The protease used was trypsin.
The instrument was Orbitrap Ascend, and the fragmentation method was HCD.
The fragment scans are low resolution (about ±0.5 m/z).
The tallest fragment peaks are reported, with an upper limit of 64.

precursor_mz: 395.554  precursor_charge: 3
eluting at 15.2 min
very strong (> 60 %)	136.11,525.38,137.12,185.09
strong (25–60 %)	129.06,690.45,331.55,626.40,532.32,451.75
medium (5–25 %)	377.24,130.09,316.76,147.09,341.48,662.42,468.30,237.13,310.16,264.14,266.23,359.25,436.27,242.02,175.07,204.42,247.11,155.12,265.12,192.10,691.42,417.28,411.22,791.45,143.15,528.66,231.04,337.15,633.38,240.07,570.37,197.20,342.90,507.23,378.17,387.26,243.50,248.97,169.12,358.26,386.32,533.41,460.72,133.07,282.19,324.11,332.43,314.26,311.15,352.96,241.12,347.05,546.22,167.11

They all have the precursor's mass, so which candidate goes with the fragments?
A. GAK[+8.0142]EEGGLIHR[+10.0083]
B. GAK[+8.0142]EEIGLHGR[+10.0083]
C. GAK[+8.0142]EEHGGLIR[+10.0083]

Final answer: C, GAK[+8.0142]EEHGGLIR[+10.0083].

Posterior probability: 99%
Assignments: 525.38 y5 | 185.09 y1 | 129.06 b2 | 331.55 y6++ | 662.42 y6 | 468.30 y4 | 237.13 a3 | 359.25 b7++ | 411.22 y3 | 791.45 y7 | 460.72 y8++ | 133.07 b3++ | 167.11 y1-H2O